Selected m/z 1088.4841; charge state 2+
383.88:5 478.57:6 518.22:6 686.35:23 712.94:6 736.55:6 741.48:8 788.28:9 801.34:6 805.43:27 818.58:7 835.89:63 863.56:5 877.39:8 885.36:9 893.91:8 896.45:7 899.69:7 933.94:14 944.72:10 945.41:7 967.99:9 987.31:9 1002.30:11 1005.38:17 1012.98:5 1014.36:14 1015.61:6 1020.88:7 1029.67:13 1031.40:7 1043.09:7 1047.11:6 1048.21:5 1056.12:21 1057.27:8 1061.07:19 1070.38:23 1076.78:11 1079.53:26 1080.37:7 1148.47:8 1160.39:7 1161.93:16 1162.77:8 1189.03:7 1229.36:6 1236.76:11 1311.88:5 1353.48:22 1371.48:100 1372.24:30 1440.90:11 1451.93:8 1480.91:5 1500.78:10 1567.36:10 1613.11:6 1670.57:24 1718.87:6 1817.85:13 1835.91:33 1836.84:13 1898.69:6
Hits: {"YNLDGLEPMEDYEEHPPK": "99%"}
Calculated monoisotopic mass: 2174.9467 Da; Precursor mass error: +3.2 ppm; Matched intensity: 49%; Backbone bonds with an ion: 7 of 17; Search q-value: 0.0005; Protein match: Ribosome hibernation promoting factor (raiA, A0A4P9CE77); Protein positions: 103-120; Taxon: Eubacterium maltosivorans; Measured neutral mass: 2174.954 Da; Order taken from the database: Y1-D4, G5-L6, P8-E10, E13-H15, P16-K18
What each peak is: y6 = 736.55 | y7 = 899.69 | y8 = 1014.36 | y11 = 1371.48 | y11(2+) = 686.35 | y12 = 1500.78 | y14 = 1670.57 | y14(2+) = 835.89 | b7 = 805.43 | b12 = 1440.90 | b15 = 1835.91 | y11-18 = 1353.48 | b7-17 = 788.28 | b8-17 = 885.36 | b15-18 = 1817.85 | precursor-18(2+) = 1079.53 | b15 13C = 1836.84

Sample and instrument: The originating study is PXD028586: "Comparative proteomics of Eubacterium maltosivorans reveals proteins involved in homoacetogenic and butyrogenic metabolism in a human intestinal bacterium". The biological source of the sample is Eubacterium maltosivorans. Conditions of this sample: material: cells; time: late exponential phase. Proteolysis: trypsin. Run on LTQ Orbitrap, fragmented with CID. Fragment tolerance: 0.5 m/z.